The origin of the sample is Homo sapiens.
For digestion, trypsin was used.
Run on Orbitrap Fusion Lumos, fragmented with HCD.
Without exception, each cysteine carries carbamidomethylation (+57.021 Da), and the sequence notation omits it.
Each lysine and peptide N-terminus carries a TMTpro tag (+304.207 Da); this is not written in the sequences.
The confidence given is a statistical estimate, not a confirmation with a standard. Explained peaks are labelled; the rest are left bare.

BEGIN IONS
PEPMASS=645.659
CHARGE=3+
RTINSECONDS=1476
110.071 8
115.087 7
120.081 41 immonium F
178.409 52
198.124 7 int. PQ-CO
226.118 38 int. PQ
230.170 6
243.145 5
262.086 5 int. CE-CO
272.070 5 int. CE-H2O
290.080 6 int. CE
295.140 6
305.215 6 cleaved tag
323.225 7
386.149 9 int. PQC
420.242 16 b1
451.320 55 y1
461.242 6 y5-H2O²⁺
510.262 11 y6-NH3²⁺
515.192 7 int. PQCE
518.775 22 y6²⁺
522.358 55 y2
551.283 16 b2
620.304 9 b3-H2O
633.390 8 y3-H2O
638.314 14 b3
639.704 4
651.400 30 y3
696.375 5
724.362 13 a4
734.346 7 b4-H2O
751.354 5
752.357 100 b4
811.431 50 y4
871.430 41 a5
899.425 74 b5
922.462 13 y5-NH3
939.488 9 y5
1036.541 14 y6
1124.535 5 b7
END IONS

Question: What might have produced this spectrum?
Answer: DMSNFPQCEAK
Certainty: high, 99%

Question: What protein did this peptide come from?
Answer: ATP-dependent RNA helicase DHX15 (DHX15, O43143), residues 767 to 777.

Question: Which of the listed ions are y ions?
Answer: y1, y2, y3, y4, y5 and y6.

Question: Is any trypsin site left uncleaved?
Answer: Missed sites: 0.

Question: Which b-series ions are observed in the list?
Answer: b1, b2, b3, b4, b5 and b7.